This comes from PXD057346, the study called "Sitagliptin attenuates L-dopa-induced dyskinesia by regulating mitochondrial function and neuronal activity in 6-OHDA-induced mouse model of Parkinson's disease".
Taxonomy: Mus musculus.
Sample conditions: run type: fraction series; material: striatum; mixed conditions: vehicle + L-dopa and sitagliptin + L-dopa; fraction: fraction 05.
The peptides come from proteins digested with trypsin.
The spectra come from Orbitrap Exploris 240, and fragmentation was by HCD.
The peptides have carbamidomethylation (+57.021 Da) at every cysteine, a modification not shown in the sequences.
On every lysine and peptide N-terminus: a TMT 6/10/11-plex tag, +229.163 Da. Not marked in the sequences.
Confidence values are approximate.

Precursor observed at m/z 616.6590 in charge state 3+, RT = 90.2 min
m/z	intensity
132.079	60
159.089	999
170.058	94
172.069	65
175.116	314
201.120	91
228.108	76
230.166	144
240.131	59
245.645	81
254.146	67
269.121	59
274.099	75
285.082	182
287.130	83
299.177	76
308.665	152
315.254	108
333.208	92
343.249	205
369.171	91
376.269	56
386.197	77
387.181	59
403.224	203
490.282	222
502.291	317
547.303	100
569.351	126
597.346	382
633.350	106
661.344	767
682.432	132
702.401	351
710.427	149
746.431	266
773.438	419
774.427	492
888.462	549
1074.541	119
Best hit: IM(ox)GNIWDASLVVER
Confidence: 99%
Elemental formula: C79[13C]4H135N20[15N]O24S
Calculated mass: 1846.9814 Da
Precursor mass error: -14.2 ppm
Matched intensity: 83%
Bond coverage: 11 of 13
Protein match: Nuclear pore complex protein Nup155 (Nup155, Q99P88)
Position in protein: 673-686
Organism: Mus musculus
Assignments: imm W (159.089), internal-GN (172.069), y1 (175.116), internal-SL (201.120), whole tag (230.166), internal-DAS (274.099), y2-NH3 (287.130), a1 (315.254), b1 (343.249), y3-NH3 (386.197), internal-DASL (387.181), y3 (403.224), b2 (490.282), y4 (502.291), b3 (547.303), b4-CH4SO (597.346), a4 (633.350), b4 (661.344), y6 (702.401), b5-CH4SO (710.427), a5 (746.431), y7 (773.438), b5 (774.427), y8 (888.462), y9 (1074.541)